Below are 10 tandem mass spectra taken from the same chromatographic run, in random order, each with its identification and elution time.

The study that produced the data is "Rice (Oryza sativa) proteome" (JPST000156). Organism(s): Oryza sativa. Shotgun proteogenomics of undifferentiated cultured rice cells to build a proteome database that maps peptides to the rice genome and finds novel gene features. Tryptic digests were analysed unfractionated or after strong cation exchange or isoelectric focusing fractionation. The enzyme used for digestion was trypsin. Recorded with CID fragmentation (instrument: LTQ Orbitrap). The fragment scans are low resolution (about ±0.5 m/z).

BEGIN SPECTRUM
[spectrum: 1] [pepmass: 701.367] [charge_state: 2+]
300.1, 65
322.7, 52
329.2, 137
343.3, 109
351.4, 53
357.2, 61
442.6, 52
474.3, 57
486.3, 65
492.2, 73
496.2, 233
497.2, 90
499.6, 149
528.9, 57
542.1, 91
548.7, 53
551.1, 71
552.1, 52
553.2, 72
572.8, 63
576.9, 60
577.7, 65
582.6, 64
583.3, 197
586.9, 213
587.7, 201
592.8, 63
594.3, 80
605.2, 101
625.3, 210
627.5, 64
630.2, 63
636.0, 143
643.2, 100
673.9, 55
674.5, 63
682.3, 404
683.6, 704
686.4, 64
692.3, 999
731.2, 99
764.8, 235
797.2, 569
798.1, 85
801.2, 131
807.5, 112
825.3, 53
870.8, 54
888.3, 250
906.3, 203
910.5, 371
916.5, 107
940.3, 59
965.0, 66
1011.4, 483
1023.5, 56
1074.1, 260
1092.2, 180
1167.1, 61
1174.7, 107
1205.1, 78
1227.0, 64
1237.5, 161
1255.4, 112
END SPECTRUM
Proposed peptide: GGLYTLDVSSVYK, 99%
Peak labels: 692.3 [precursor-H2O 2+] | 797.2 [y7] | 1011.4 [y9] | 682.3 [y6] | 910.5 [y8] | 888.3 [b9-H2O] | 496.2 [y4] | 906.3 [b9] | 583.3 [y5] | 1237.5 [b12-H2O] | 801.2 [b8-H2O] | 1255.4 [b12] | 1174.7 [y10] | 605.2 [b6] | 497.2 [y4 isotope] | 798.1 [y7 isotope] | 492.2 [b5] | 474.3 [b5-H2O]
tR = 47.3 min

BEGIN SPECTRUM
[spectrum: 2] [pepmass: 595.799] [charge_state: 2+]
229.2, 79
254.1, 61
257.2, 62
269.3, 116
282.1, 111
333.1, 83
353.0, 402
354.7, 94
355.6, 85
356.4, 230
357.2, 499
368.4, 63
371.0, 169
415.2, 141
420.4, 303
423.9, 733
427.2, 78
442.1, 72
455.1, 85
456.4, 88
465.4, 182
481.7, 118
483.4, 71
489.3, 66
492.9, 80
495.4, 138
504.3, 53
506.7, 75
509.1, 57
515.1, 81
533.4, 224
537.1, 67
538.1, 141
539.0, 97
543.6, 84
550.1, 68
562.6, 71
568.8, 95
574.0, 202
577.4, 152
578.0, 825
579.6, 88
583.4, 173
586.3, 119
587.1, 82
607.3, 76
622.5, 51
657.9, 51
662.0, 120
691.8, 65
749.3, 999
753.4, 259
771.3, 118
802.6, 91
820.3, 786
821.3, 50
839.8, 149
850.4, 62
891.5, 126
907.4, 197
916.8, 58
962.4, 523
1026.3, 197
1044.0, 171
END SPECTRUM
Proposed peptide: EVAAASEISGEK, 99%
Peak labels: 749.3 [y7] | 820.3 [y8] | 962.4 [y10] | 353.0 [b4-H2O] | 420.4 [y4] | 753.4 [b8-H2O] | 533.4 [y5] | 1026.3 [b11-H2O] | 371.0 [b4] | 891.5 [y9] | 662.0 [y6] | 481.7 [y10 2+] | 771.3 [b8] | 282.1 [b3-H2O] | 333.1 [y3] | 515.1 [y5-H2O] | 229.2 [b2] | 442.1 [b5] | 821.3 [y8 isotope]
tR = 24.6 min

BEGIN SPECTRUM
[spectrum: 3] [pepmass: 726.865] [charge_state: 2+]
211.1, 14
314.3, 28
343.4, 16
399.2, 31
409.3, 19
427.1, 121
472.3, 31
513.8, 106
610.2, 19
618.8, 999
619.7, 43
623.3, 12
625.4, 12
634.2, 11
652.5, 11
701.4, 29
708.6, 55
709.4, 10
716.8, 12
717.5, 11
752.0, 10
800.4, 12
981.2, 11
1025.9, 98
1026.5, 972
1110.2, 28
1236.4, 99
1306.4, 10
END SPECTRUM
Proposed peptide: SEPIPEVNDEPVK, 99%
Peak labels: 618.8 [y11 2+] | 1026.5 [y9] | 427.1 [b4] | 513.8 [y9 2+] | 1236.4 [y11] | 399.2 [a4] | 472.3 [y4] | 701.4 [y6] | 314.3 [b3]
tR = 33.1 min

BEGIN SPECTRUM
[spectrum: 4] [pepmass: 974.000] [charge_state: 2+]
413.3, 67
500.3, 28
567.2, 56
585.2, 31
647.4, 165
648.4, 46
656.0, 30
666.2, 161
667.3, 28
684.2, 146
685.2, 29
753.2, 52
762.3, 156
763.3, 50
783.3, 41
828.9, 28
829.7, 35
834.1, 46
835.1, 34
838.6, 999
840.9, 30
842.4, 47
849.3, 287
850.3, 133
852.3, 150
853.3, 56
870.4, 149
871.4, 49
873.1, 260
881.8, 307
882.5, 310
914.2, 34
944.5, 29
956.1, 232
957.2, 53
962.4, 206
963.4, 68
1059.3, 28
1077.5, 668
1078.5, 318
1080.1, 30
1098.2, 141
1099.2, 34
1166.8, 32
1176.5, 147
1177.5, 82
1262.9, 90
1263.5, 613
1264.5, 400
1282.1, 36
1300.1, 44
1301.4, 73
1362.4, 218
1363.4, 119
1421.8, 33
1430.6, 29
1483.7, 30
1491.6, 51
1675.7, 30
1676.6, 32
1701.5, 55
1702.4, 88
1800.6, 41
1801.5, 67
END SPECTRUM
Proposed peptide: LASPSEVSVDLSDGGSTVVK, 99%
Peak labels: 838.6 [y17 2+] | 1077.5 [y11] | 1263.5 [y13] | 1264.5 [y13 isotope] | 1078.5 [y11 isotope] | 881.8 [y18 2+] | 849.3 [y9] | 873.1 [y18-H2O 2+] | 1362.4 [y14] | 962.4 [y10] | 647.4 [y7] | 666.2 [b7-H2O] | 762.3 [y8] | 852.3 [b9-H2O] | 870.4 [b9] | 1176.5 [y12] | 684.2 [b7] | 850.3 [y9 isotope] | 1363.4 [y14 isotope] | 1177.5 [y12 isotope] | 963.4 [y10 isotope] | 567.2 [b6-H2O] | 753.2 [b8-H2O] | 1491.6 [y15] | 763.3 [y8 isotope] | 871.4 [b9 isotope] | 842.4 [a9] | 648.4 [y7 isotope] | 1676.6 [y17 isotope] | 585.2 [b6] | 1675.7 [y17] | 1483.7 [b16-H2O] | 685.2 [b7 isotope] | 944.5 [y10-H2O] | 667.3 [b7-H2O isotope] | 1059.3 [y11-H2O]
tR = 42.6 min

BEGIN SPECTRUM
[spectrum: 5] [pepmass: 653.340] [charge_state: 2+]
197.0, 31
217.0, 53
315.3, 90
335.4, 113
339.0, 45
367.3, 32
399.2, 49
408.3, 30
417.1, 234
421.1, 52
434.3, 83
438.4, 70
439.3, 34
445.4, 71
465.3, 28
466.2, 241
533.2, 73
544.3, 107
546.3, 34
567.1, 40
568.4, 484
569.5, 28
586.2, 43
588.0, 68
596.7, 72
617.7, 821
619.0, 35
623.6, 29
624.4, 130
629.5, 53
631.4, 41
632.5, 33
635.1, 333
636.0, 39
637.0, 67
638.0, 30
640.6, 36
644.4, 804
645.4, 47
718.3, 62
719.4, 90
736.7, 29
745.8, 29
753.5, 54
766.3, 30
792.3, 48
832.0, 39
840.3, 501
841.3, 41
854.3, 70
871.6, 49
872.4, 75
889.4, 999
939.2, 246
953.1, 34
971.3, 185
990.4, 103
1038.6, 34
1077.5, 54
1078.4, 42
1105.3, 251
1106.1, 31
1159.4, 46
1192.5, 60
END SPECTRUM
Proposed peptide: LSDTPC(+57.02)VVVTSK, 99%
Peak labels: 889.4 [y8] | 644.4 [precursor-H2O 2+] | 1105.3 [y10] | 417.1 [b4] | 971.3 [b9] | 335.4 [y3] | 544.3 [y10-H2O 2+] | 990.4 [y9] | 434.3 [y4] | 533.2 [y5] | 596.7 [y11 2+] | 445.4 [y8 2+] | 854.3 [b8-H2O] | 1192.5 [y11] | 217.0 [y2-NH3] | 399.2 [b4-H2O] | 871.6 [y8-H2O] | 792.3 [y7] | 1159.4 [b11] | 1106.1 [y10 isotope]
tR = 30.1 min

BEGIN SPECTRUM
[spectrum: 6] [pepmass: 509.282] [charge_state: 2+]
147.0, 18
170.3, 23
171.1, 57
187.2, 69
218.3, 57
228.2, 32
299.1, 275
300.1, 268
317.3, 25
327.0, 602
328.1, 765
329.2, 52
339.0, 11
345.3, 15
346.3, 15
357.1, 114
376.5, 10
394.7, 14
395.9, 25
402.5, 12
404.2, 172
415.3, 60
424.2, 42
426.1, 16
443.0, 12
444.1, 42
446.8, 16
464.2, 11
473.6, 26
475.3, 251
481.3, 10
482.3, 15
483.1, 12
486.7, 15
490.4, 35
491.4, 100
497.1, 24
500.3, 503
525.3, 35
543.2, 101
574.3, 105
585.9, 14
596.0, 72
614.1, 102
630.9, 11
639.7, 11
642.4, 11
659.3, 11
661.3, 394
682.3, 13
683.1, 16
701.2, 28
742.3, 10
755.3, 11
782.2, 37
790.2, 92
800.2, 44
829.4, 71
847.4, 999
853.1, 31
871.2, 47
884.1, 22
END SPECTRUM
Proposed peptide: GIGESVASVAK, 99%
Peak labels: 847.4 [y9] | 500.3 [precursor-H2O 2+] | 661.3 [y7] | 299.1 [y3-H2O] | 475.3 [y5] | 404.2 [y4] | 357.1 [b4] | 574.3 [y6] | 543.2 [b6] | 790.2 [y8] | 829.4 [y9-H2O] | 171.1 [b2] | 800.2 [b9] | 424.2 [y9 2+] | 444.1 [b5] | 525.3 [b6-H2O] | 228.2 [b3] | 701.2 [b8] | 317.3 [y3] | 395.9 [y8 2+]
tR = 29.1 min

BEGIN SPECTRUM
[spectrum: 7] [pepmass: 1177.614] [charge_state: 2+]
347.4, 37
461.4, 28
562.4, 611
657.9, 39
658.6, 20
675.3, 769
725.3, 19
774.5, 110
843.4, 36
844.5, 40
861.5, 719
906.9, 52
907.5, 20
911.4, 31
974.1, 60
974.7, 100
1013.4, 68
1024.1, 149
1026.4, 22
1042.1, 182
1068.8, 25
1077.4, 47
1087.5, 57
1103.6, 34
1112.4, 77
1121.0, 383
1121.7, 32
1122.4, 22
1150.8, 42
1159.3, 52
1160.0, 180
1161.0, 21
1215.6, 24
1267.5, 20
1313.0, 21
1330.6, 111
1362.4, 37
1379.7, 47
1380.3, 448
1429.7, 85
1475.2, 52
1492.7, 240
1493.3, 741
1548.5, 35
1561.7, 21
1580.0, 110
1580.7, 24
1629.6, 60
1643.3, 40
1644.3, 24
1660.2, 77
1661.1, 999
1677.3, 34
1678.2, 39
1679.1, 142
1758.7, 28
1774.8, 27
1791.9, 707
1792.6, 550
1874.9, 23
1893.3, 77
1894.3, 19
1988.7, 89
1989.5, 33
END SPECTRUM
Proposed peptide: (+42.01)-ASAGPGLESLVDQIISVITNDGR, 99%
Peak labels: 675.3 [y6] | 861.5 [y8] | 562.4 [y5] | 1380.3 [b14] | 1121.0 [y22 2+] | 1042.1 [y20 2+] | 1330.6 [y12] | 774.5 [y7] | 974.7 [y9] | 1429.7 [y13] | 1013.4 [y19 2+] | 1087.5 [y10] | 1077.4 [y21 2+] | 844.5 [y8-NH3] | 843.4 [y8-H2O] | 1758.7 [y16] | 461.4 [y4] | 1774.8 [b18-H2O] | 1215.6 [y11] | 1580.7 [b16] | 907.5 [b10-H2O] | 1267.5 [b13] | 725.3 [b8]
tR = 81.5 min

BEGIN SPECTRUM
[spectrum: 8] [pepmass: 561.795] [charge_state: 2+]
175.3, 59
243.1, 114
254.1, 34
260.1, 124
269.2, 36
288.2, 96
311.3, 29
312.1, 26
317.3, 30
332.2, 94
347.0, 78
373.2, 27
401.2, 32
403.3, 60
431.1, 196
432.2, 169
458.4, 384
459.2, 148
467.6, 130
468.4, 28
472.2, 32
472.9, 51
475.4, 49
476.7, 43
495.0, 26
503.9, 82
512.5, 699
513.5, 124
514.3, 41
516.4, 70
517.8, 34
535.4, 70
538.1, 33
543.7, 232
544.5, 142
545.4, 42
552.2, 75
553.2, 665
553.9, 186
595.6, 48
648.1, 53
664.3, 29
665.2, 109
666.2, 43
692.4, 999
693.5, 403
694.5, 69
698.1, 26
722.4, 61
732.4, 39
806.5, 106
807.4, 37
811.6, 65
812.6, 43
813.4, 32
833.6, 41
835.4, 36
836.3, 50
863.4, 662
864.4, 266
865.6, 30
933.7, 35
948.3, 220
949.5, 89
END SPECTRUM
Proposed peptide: VC(+57.02)GNPHGLIR, 99%
Peak labels: 692.4 [y6] | 512.5 [y9 2+] | 553.2 [precursor-H2O 2+] | 863.4 [y8] | 693.5 [y6 isotope] | 458.4 [y4] | 864.4 [y8 isotope] | 948.3 [b9] | 431.1 [b4] | 459.2 [y4 isotope] | 260.1 [b2] | 665.2 [b6] | 806.5 [y7] | 288.2 [y2] | 949.5 [b9 isotope] | 722.4 [b7] | 403.3 [a4] | 175.3 [y1] | 666.2 [b6 isotope] | 835.4 [b8] | 401.2 [y3] | 317.3 [b3]
tR = 22.4 min

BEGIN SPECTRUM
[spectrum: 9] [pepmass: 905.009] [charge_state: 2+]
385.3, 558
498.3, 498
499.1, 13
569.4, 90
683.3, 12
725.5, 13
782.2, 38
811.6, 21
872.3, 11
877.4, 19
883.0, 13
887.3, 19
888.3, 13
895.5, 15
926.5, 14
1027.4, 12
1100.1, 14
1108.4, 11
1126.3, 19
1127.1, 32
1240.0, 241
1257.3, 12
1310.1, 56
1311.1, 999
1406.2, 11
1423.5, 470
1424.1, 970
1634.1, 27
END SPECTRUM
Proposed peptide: (+42.01)-AATAAALAVTDELALPLR, 99%
Peak labels: 1311.1 [y12] | 385.3 [y3] | 498.3 [y4] | 569.4 [y5] | 782.2 [b9] | 811.6 [y7] | 926.5 [y8] | 683.3 [b8]
tR = 74.7 min

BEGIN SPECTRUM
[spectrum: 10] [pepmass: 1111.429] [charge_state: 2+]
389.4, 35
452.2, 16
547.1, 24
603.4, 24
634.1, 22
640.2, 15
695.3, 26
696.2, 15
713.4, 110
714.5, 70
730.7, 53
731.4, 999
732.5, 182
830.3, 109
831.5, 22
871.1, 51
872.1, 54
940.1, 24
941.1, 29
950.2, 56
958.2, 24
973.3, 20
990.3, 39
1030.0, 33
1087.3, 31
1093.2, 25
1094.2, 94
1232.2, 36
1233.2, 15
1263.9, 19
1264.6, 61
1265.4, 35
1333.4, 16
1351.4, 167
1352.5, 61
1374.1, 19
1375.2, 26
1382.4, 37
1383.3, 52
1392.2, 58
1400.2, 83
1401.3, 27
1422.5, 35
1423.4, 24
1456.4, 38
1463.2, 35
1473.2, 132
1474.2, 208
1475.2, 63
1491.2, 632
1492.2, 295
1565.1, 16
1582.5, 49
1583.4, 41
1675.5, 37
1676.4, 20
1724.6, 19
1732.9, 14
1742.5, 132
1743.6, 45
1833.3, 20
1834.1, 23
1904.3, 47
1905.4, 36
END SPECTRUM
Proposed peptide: YC(+57.02)GVC(+57.02)C(+57.02)ASC(+57.02)NC(+57.02)VPSGTAGNK, 99%
Peak labels: 731.4 [y8] | 1491.2 [b12] | 1492.2 [b12 isotope] | 1474.2 [b12-NH3] | 732.5 [y8 isotope] | 1351.4 [y13] | 1742.5 [y16] | 1473.2 [b12-H2O] | 713.4 [y8-H2O] | 830.3 [y9] | 1475.2 [b12-NH3 isotope] | 1264.6 [y12] | 1352.5 [y13 isotope] | 1392.2 [b11] | 871.1 [b7] | 1582.5 [y15] | 1904.3 [b17] | 1743.6 [y16 isotope] | 1583.4 [y15 isotope] | 990.3 [y10] | 1675.5 [b14] | 1232.2 [b10] | 1905.4 [b17 isotope] | 1265.4 [y12 isotope] | 1422.5 [y14] | 1030.0 [y19 2+] | 1087.3 [y11-NH3] | 1375.2 [b11-NH3] | 547.1 [y6] | 1423.4 [y14 isotope] | 940.1 [b8-H2O] | 958.2 [b8] | 634.1 [y7] | 831.5 [y9 isotope] | 973.3 [y10-NH3] | 1676.4 [b14 isotope] | 1724.6 [y16-H2O] | 1333.4 [y13-H2O] | 640.2 [b5] | 1233.2 [b10 isotope]
tR = 27.4 min